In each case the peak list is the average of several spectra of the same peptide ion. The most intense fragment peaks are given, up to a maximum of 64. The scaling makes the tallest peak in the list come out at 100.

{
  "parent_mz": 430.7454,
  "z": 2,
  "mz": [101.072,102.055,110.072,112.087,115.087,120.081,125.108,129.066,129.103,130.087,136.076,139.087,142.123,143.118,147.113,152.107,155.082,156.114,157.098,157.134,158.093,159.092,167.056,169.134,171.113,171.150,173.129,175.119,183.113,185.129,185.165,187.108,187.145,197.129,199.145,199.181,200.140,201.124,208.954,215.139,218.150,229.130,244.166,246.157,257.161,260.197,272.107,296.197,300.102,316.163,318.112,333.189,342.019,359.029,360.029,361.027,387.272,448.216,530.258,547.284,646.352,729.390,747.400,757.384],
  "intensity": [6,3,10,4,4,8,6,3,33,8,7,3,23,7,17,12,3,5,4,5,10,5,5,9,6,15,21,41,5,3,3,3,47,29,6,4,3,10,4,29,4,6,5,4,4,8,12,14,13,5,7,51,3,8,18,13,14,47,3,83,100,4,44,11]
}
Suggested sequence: LTVVDSAR (0.99)
Molecular formula: C36H65N11O13
Calculated mass: 859.4763 Da
Share of listed intensity explained: 63%
Bonds covered: 7 of 7
Stretches of unproven order: none
Marked peaks: [(112.09, "imm. R-NH3"), (158.09, "y1-NH3"), (171.15, "int VV-CO"), (173.13, "int TV-CO"), (175.12, "y1"), (183.11, "int TV-H2O"), (187.15, "a2"), (197.13, "b2-H2O"), (199.15, "int VV"), (201.12, "int TV"), (215.14, "b2"), (229.13, "y2-NH3"), (246.16, "y2"), (296.20, "b3-H2O"), (316.16, "y3-NH3"), (333.19, "y3"), (448.22, "y4"), (530.26, "y5-NH3"), (547.28, "y5"), (646.35, "y6"), (729.39, "y7-H2O"), (747.40, "y7")]

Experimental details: Sample from Escherichia coli. The technique used to fragment the peptides was HCD.